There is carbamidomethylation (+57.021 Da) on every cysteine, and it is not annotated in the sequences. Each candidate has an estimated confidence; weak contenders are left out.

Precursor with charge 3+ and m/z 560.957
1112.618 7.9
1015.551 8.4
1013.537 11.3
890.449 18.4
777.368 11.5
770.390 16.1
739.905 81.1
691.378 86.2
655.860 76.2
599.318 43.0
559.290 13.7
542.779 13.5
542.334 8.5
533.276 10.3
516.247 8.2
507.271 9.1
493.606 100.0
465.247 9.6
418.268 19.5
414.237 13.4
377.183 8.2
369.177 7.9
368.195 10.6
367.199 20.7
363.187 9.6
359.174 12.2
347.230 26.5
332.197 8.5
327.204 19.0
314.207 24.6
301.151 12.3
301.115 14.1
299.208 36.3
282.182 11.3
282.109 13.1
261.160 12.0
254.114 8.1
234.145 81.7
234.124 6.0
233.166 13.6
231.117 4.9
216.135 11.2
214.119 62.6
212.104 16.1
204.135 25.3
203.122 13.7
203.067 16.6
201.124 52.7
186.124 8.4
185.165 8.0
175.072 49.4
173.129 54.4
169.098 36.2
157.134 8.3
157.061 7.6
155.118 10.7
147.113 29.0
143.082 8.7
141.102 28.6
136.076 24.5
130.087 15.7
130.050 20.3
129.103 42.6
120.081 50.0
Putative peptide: DSPALIARFDEVYGK
Posterior probability: 0.99
Next best: n/a
PTMs: none
Elemental formula: C76H117N19O24
Theoretical neutral mass: 1679.8519 Da
Intensity explained: 46%
Cleavages seen: 8 of 14
Protein match: Pentatricopeptide repeat-containing protein 2, mitochondrial (Ptcd2, Q8R3K3)
Observed mass: 1679.849 Da
Peak annotations: y1+ +K at 147.113, y2+ +G at 204.135, y3+ +Y at 367.199, y9++ at 542.779, y10++ +I at 599.318, y11++ +L at 655.860, y12++ +A at 691.378, y13++ +P at 739.905, y13+++ at 493.606, b2+ +DS at 203.067, y1-H2O+ at 129.103, y1-NH3+ at 130.087, y2-H2O+ at 186.124, b3-H2O+ at 282.109, a2+ at 175.072, int(PAL) at 282.182, immonium F at 120.081, immonium Y at 136.076

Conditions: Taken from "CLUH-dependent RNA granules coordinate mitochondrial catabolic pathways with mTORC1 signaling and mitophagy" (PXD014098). Source species: Mus musculus. The study asks how the mRNA-binding protein CLUH organises mitochondrial metabolism in liver cells in response to nutrients. Label-free proteomics compared primary hepatocytes from liver-specific Cluh knockout mice and wild-type littermates, under basal glucose-rich medium and after 2 h of HBSS starvation. The sample: material: primary hepatocytes; genotype: liver-specific Cluh knockout. The sample was digested using trypsin. Data were collected with HCD fragmentation on Q Exactive.